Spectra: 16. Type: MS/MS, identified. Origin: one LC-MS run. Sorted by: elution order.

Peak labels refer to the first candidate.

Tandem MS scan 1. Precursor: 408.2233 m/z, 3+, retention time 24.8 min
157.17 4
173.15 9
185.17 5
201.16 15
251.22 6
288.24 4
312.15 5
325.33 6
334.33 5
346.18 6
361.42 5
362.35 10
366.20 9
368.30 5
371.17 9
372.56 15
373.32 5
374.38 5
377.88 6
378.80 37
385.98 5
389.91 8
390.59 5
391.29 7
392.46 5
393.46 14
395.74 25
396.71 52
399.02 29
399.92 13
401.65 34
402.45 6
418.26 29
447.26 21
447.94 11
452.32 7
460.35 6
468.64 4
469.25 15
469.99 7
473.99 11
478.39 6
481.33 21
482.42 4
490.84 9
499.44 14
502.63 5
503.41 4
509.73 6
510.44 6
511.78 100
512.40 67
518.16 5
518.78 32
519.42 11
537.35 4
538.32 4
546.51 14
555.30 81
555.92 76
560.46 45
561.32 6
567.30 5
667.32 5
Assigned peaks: y3 418.26 | y6++ 399.02 | y8++ 490.84 | y9-H2O++ 546.51 | y4 or b5 555.30
Putative peptide: IEALQLHENR (highly likely)
Chemical formula: C52H87N17O17
Calculated mass: 1221.6466 Da
Intensity explained: 16%
Organism: Homo sapiens
Order taken from the database: I1-E2, A3-L4, Q5-H7, E8-R10

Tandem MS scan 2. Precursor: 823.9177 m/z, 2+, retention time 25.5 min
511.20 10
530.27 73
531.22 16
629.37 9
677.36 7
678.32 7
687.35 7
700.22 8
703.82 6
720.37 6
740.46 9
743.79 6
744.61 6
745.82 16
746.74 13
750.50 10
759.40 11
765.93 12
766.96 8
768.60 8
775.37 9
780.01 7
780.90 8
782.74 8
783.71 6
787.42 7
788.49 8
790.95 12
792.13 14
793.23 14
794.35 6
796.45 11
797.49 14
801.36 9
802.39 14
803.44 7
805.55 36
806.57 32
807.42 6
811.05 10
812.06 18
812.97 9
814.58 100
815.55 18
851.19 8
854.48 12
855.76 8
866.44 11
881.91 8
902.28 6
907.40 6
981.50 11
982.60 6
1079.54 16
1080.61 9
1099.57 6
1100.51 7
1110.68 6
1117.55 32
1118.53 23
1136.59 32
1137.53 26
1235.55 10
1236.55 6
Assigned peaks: y6 530.27 | y7 629.37 | y9 797.49 | y10 854.48 | y12 1079.54 | y13 1136.59 | y14 1235.55 | b5 511.20 | b12 1117.55 | b8-H2O 775.37 | b12-H2O 1099.57 | b12-NH3 1100.51 | precursor-H2O++ 814.58 | y6 isotope 531.22 | y12 isotope 1080.61 | y13 isotope 1137.53 | y14 isotope 1236.55
Putative peptide: GPQEVGPQGPAVPSGGGR (almost certain)
Chemical formula: C69H111N23O24
Calculated mass: 1645.8172 Da
Intensity explained: 44%
Organism: Homo sapiens
Order taken from the database: G1-E4, P7-Q8, P10-A11, P13-R18

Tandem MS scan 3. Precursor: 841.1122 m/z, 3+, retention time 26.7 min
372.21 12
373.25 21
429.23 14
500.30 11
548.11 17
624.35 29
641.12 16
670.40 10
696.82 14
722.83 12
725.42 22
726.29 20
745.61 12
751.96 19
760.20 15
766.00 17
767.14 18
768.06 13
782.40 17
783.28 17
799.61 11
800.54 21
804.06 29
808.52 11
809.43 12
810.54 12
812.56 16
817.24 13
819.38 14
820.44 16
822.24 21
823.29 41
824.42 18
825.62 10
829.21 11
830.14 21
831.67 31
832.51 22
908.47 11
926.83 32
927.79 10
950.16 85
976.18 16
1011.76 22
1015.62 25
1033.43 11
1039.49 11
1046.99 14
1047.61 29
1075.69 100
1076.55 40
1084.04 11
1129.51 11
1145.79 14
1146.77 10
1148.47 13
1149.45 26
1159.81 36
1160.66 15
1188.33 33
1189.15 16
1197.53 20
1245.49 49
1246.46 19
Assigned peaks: y4 372.21 | y5 429.23 | y6 500.30 | y8 670.40 | y9 799.61 | b12++ 641.12 | b15++ 812.56 | b17++ 926.83 | b18++ 976.18 | b19++ 1011.76 | b21++ 1075.69 | b23++ 1159.81 | b24++ 1188.33 | y9-NH3 782.40 | b6-NH3 725.42
Putative peptide: RRVENSIPAAGETQNVEVAAGPAGK (highly likely)
Chemical formula: C105H177N35O37
Calculated mass: 2520.3045 Da
Intensity explained: 28%
Organism: Homo sapiens
Order taken from the database: R1-E12, T13-N15, P22-A23

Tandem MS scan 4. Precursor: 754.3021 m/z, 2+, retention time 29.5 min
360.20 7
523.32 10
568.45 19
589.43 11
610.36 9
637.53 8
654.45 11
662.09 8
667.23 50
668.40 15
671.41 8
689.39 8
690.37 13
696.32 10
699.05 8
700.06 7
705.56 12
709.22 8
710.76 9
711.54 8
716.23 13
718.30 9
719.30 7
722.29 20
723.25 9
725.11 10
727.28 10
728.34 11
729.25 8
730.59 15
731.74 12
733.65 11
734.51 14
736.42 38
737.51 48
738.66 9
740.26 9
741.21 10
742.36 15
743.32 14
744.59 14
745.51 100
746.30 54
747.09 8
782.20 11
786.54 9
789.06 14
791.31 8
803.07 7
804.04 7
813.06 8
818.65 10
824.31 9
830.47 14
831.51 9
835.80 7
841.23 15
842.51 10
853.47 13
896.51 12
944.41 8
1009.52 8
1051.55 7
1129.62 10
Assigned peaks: y3 360.20 | y4 523.32 | y5 610.36 | y6 667.23 | y7 830.47 | y8 944.41 | b7 841.23 | b7-NH3 824.31 | precursor-H2O++ 745.51 | y6 isotope 668.40 | y7 isotope 831.51
Putative peptide: ICDECNYGSYQGR (highly likely)
Organism: Homo sapiens

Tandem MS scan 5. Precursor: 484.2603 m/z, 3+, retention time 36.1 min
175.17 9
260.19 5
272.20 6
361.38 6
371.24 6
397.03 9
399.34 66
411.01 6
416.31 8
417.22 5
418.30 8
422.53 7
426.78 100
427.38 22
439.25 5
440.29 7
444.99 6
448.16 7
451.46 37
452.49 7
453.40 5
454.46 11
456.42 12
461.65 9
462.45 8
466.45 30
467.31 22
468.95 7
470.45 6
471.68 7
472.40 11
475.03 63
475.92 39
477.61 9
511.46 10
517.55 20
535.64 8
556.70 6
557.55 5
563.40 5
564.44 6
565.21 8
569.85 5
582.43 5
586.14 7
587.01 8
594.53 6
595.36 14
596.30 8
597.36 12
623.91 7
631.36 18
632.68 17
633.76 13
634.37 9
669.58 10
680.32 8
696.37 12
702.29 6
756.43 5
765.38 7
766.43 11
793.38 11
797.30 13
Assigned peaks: y2 260.19 | y3 397.03 | y5 631.36 | y6 702.29 | y12++ 669.58 | b3 272.20
Putative peptide: LASHLNLAMCHLK (highly likely)
Organism: Homo sapiens

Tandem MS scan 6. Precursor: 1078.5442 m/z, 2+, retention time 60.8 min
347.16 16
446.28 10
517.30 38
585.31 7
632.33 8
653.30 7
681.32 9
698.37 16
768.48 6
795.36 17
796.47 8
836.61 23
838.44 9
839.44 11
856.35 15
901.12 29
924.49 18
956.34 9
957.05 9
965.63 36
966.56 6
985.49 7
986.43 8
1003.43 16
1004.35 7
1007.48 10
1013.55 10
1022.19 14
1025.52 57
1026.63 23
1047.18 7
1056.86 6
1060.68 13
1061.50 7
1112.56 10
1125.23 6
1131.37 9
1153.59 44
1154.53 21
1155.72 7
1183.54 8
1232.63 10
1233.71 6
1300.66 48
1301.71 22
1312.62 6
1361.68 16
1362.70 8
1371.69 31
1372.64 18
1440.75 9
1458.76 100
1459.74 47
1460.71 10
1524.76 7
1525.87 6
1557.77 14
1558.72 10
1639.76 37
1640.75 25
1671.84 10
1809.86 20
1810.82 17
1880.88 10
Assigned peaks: y3 347.16 | y4 446.28 | y5 517.30 | y6 632.33 | y7 795.36 | y8 924.49 | y9 1025.52 | y10 1153.59 | y11 1300.66 | y12 1371.69 | y13 1458.76 | y14 1557.77 | y15 1671.84 | y15++ 836.61 | y16++ 901.12 | y17++ 965.63 | y18++ 1022.19 | b6 698.37 | b8 856.35 | b9 1003.43 | b11 1232.63 | b12 1361.68 | b13 1524.76 | b14 1639.76 | b16 1809.86 | b17 1880.88 | y9-H2O 1007.48 | y13-H2O 1440.75 | b6-NH3 681.32 | b7-NH3 768.48 | b8-H2O 838.44 | b8-NH3 839.44 | b9-H2O 985.49 | b9-NH3 986.43 | y7 isotope 796.47 | b9 isotope 1004.35 | y9 isotope 1026.63 | y10 isotope 1154.53 | b11 isotope 1233.71 | y11 isotope 1301.71 | b12 isotope 1362.70 | y12 isotope 1372.64 | y13 isotope 1459.74 | b13 isotope 1525.87 | y14 isotope 1558.72 | b14 isotope 1640.75 | b16 isotope 1810.82
Putative peptide: LLEENVSAFKTEYDAVAEK (almost certain)
Chemical formula: C96H150N22O34
Calculated mass: 2155.0685 Da
Intensity explained: 87%
Organism: Homo sapiens
Order taken from the database: E18-K19

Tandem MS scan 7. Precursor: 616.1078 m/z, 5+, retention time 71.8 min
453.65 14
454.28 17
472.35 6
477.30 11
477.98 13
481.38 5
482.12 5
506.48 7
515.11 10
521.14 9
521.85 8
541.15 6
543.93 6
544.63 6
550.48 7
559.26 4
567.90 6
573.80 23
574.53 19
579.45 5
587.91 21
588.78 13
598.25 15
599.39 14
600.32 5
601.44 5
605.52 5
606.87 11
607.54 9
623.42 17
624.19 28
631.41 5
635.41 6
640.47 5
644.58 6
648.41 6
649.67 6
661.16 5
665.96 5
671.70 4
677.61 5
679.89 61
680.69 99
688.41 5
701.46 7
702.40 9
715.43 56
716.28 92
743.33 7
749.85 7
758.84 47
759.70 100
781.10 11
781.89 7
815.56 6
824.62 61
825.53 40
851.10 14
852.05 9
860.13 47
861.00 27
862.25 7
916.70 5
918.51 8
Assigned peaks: y10++ 587.91 | y11++ 623.42 | y12++ 679.89 | y13++ 715.43 | y14++ 781.10 | y14+++ 521.14 | b13++ 758.84 | b14++ 824.62 | b15++ 860.13 | b15+++ 573.80 | b15-H2O++ 851.10 | b9++ or y14-H2O+++ 515.11
Putative peptide: SKPDKDLLMEEDDMALANVVMQEAQKK (highly likely)
Chemical formula: C129H218N34O46S3
Calculated mass: 3075.4927 Da
Intensity explained: 34%
Organism: Homo sapiens
Order taken from the database: S1-D13, N18-K27

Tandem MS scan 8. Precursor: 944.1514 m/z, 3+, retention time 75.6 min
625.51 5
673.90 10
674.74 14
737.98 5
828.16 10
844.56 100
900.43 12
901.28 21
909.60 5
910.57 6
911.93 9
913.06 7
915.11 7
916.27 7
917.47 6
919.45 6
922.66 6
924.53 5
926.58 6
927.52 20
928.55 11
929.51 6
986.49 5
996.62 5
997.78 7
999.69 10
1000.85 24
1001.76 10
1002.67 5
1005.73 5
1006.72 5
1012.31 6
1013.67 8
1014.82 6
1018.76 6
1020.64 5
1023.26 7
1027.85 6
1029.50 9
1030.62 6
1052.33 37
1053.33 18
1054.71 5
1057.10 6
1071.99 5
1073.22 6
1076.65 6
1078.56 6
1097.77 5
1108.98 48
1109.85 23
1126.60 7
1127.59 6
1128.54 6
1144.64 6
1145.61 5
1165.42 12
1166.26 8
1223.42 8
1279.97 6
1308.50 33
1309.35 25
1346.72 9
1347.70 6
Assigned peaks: y7 927.52 | y11 1346.72 | y11++ 673.90 | y12++ 737.98 | y15++ 900.43 | y18++ 1052.33 | y19++ 1108.98 | y20++ 1165.42 | y23++ 1308.50 | b11 1144.64 | b11-H2O 1126.60 | y17++ or b19++ 1000.85 | y7 isotope 928.55 | b11 isotope 1145.61 | y11 isotope 1347.70
Putative peptide: SQGNDILCLSLPDKPPPQPQQWNVR (highly likely)
Organism: Homo sapiens

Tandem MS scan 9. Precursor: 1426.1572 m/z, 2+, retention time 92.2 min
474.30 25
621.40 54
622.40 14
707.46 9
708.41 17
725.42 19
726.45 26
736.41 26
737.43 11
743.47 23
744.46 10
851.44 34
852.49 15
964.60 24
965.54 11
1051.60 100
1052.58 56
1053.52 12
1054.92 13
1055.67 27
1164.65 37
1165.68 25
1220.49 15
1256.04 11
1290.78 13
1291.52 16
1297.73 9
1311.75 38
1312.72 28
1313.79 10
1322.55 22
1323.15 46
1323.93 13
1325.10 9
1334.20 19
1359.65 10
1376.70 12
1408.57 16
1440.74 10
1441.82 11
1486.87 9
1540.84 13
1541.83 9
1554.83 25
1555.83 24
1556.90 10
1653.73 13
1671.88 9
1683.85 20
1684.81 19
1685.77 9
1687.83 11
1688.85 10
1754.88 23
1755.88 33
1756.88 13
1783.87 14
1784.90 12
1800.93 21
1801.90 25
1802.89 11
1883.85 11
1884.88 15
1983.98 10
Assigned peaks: y4 474.30 | y5 621.40 | y6 736.41 | y7 851.44 | y8 964.60 | y9 1051.60 | y10 1164.65 | y11 1311.75 | y12 1440.74 | y13 1554.83 | y14 1683.85 | y15 1754.88 | y16 1883.85 | b9 743.47 | b14 1297.73 | b16 1540.84 | b17 1687.83 | b18 1800.93 | b9-H2O 725.42 | b9-NH3 726.45 | b18-NH3 1783.87 | b20-NH3 1983.98 | y5 isotope 622.40 | y6 isotope 737.43 | b9 isotope 744.46 | y7 isotope 852.49 | y8 isotope 965.54 | y9 isotope 1052.58 | y10 isotope 1165.68 | y11 isotope 1312.72 | b16 isotope 1541.83 | y13 isotope 1555.83 | y14 isotope 1684.81 | b17 isotope 1688.85 | b18-NH3 isotope 1784.90 | b18 isotope 1801.90 | y16 isotope 1884.88
Putative peptide: ANGVASSGVPQEAENEFLSLDDFPDSR (almost certain)
Chemical formula: C121H183N33O47
Calculated mass: 2850.2944 Da
Intensity explained: 68%
Organism: Homo sapiens
Order taken from the database: A1-V9, P10-Q11, P24-R27

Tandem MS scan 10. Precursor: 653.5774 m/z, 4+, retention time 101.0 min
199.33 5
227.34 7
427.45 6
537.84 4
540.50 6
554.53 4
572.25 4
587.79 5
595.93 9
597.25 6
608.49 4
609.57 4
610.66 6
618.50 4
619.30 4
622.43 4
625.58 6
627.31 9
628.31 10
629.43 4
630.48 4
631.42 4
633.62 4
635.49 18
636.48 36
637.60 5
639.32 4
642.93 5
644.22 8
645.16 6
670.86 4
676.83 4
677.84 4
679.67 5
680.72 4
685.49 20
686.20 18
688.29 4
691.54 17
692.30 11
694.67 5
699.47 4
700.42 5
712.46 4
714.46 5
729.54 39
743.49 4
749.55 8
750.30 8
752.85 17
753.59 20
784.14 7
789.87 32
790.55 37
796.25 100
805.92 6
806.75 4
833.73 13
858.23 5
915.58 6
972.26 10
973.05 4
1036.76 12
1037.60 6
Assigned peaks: y5 635.49 | y10++ 628.31 | y11++ 685.49 | y12++ 749.55 | y16++ 972.26 | y17+++ 691.54 | y21+++ 833.73 | b2 227.34 | b4 427.45 | b5 540.50 | y5-NH3 618.50 | a2 199.33 | b13++ or y19+++ 752.85 | y17++ or b18-H2O++ 1036.76
Putative peptide: ILEAIENDCIQDFMFHGIHLPR (highly likely)
Organism: Homo sapiens

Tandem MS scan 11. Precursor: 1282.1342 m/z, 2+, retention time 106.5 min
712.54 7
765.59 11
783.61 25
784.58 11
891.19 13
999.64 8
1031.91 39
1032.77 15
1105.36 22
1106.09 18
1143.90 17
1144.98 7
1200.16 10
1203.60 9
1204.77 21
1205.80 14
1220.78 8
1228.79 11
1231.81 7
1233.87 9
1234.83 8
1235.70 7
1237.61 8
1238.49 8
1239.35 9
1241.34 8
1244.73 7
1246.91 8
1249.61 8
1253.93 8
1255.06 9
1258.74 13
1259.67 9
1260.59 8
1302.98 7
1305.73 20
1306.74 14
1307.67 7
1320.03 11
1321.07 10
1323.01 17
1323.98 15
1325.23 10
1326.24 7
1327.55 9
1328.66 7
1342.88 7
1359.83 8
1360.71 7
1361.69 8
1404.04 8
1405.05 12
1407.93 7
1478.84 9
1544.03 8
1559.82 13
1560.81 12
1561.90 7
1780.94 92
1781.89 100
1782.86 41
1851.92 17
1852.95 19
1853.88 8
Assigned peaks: y12 1204.77 | y13 1305.73 | y18 1780.94 | y18++ 891.19 | y19 1851.92 | y21++ 1031.91 | y22++ 1105.36 | y25++ 1246.91 | b7 712.54 | b8 783.61 | b13 1258.74 | b14 1359.83 | b16 1544.03 | b8-H2O 765.59 | b8 isotope 784.58 | y12 isotope 1205.80 | b13 isotope 1259.67 | y13 isotope 1306.74 | b14 isotope 1360.71 | y18 isotope 1781.89 | y19 isotope 1852.95
Putative peptide: APSVFPLAPCCGDTPSSTVTLGCLVK (highly likely)

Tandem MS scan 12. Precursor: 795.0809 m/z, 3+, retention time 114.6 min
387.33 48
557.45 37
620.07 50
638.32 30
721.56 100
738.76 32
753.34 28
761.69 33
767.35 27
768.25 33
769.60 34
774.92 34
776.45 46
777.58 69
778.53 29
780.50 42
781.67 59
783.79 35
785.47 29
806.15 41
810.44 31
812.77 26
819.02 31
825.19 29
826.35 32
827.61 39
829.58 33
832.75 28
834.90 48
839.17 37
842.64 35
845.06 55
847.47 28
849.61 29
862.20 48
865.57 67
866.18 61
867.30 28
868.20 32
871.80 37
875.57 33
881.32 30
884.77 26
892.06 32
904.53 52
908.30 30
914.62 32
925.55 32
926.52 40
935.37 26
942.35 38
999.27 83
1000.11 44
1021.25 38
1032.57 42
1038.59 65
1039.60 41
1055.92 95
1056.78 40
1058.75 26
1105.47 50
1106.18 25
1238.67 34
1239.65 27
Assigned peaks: y3 387.33 | y5 557.45 | y8 904.53 | y9 1032.57 | y11++ 638.32 | b8 925.55 | b9 1038.59 | b11 1238.67 | b11++ 620.07 | b15++ 849.61 | b17++ 942.35 | b18++ 999.27 | b19++ 1055.92 | b20++ 1105.47 | b9 isotope 1039.60 | b11 isotope 1239.65
Putative peptide: [-17.0265]-QNLSKEELIAELQDCEGLIVR (highly likely)
Organism: Homo sapiens

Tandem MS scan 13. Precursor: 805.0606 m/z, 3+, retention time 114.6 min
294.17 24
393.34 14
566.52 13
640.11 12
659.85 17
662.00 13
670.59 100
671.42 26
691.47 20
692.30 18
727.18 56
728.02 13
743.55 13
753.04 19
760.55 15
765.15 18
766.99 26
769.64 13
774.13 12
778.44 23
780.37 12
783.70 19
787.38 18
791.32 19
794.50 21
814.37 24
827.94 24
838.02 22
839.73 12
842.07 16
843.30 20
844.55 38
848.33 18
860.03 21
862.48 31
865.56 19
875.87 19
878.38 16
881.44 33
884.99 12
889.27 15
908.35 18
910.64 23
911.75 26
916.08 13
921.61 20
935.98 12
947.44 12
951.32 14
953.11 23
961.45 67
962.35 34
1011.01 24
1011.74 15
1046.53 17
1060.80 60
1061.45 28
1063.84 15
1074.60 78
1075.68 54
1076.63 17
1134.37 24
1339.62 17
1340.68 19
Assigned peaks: y2 294.17 | y3 393.34 | y6 691.47 | y7 778.44 | y8 881.44 | y12 1339.62 | y12++ 670.59 | y13++ 727.18 | y14++ 783.70 | b9 848.33 | b10 961.45 | b11 1074.60 | b15++ 766.99 | b20++ 1011.01 | b21++ 1060.80 | b22++ 1134.37 | b10 isotope 962.35 | b11 isotope 1075.68
Putative peptide: VADGMVFGALLPCEECSGQLVFK (highly likely)
Organism: Homo sapiens

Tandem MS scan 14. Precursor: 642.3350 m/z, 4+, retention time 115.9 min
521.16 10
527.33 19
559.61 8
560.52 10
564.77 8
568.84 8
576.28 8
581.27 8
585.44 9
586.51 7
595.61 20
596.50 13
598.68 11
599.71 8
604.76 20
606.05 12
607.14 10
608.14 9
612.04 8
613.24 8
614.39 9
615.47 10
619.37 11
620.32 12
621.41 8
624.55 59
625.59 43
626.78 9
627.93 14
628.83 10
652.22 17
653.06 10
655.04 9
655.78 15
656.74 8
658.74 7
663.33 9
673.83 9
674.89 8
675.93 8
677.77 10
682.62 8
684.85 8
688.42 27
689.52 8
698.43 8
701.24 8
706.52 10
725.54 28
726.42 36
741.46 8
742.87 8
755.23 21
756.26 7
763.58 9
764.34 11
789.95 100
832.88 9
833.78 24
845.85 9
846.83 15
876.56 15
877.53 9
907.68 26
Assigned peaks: b8 876.56 | b8 isotope 877.53
Putative peptide: YDLLVSNAIQFLASVCERPHYK (highly likely)
Organism: Homo sapiens

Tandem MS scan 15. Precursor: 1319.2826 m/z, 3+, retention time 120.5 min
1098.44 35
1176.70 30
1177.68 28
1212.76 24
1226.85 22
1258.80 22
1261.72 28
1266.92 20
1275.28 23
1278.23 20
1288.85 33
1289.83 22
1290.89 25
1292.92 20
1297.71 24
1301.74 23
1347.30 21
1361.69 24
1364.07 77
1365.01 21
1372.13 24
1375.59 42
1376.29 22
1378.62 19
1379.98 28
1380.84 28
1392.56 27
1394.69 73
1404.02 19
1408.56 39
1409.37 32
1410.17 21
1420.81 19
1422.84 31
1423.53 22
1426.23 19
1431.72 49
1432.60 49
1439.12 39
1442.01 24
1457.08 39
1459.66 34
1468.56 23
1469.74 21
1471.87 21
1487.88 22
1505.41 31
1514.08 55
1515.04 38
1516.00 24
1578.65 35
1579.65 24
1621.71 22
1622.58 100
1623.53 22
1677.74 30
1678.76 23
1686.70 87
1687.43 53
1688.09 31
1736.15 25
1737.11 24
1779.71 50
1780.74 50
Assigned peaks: y19++ 1176.70 | y21++ 1261.72 | y23++ 1375.59 | y24++ 1457.08 | y25++ 1514.08 | y26++ 1578.65 | y27++ 1621.71 | y28++ 1686.70 | y29++ 1736.15 | y30++ 1779.71 | b23++ 1278.23
Putative peptide: LGEVSVESENYVQAVEEFQSCLNLQEQYLEAHDR (highly likely)
Organism: Homo sapiens

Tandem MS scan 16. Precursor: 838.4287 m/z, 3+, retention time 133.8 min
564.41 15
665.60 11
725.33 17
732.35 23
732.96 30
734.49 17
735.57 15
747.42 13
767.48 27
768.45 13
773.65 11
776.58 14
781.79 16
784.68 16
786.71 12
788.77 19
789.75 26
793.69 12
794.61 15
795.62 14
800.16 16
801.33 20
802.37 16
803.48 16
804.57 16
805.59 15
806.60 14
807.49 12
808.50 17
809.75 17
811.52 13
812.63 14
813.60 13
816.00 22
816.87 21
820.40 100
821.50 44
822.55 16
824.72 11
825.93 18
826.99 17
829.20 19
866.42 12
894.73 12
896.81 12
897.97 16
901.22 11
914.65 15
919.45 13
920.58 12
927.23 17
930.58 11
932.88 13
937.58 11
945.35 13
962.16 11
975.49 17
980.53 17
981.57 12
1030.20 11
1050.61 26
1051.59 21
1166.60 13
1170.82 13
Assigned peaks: y4 564.41 | y6 734.49 | y8 980.53 | y9 1166.60 | y15++ 897.97 | b8 937.58 | b9 1050.61 | b13++ 767.48 | b17++ 975.49 | y8 isotope 981.57 | b9 isotope 1051.59
Putative peptide: TYVLQNSMLPSIWDMGLELFR (highly likely)
Chemical formula: C115H177N27O32S2
Calculated mass: 2512.2494 Da
Intensity explained: 17%
Organism: Homo sapiens
Order taken from the database: T1-N6, S7-M8, P10-I12, D14-M15, G16-L17, E18-R21

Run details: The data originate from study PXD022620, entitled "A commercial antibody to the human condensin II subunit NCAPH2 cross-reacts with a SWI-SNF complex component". Species sampled: Homo sapiens. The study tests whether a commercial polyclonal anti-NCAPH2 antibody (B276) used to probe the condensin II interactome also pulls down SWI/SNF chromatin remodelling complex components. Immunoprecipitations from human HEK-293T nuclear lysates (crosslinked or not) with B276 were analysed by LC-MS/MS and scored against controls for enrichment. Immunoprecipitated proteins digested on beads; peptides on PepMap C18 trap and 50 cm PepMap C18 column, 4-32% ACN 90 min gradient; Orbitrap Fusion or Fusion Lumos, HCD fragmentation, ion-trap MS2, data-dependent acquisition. Digestion: trypsin. Which fragmentation method? CID. Low-resolution MS/MS; allow 0.5 m/z on fragment masses.